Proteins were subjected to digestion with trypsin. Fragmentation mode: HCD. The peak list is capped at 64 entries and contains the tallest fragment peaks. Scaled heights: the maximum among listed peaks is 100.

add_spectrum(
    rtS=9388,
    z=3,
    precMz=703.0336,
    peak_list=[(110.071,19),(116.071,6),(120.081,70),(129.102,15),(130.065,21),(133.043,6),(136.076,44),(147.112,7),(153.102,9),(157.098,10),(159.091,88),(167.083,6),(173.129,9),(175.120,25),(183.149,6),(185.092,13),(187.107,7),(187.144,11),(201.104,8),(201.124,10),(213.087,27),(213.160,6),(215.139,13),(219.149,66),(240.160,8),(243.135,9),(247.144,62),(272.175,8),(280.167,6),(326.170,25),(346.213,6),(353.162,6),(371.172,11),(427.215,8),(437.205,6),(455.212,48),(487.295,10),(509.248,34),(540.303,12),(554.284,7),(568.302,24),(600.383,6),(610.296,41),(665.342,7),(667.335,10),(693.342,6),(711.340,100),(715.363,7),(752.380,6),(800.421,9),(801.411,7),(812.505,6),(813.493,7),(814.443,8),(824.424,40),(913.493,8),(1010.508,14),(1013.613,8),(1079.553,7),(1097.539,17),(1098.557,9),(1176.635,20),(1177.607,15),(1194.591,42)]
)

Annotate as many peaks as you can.
| m/z | ion |
|---|---|
| 175.120 | y1 |
| 509.248 | y4 |
| 610.296 | y5 |
| 711.340 | y6 |
| 824.424 | y7 |
| 1010.508 | y8 |
| 1097.539 | y9 |
| 1194.591 | y10 |
| 247.144 | b2 |
| 346.213 | b3 |
| 800.421 | b7 |
| 219.149 | a2 |
| 157.098 | internal PS-CO |
| 167.083 | internal PS-H2O |
| 185.092 | internal PS |
| 187.144 | internal LT-CO |
| 213.087 | internal PD |
| 215.139 | internal LT |
| 243.135 | internal LE |
| 326.170 | internal PDL |
| 353.162 | internal PSW-H2O |
| 371.172 | internal PSW |
| 455.212 | internal PDLE |
| 568.302 | internal PDLEL |
| 120.081 | imm F |
| 136.076 | imm Y |
| 159.091 | imm W |

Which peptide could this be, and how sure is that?
FVVPDLELPSWLTTGNYR, probability 99%

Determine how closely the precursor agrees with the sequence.
Calculated m/z 703.0335 implies an error of +0.2 ppm.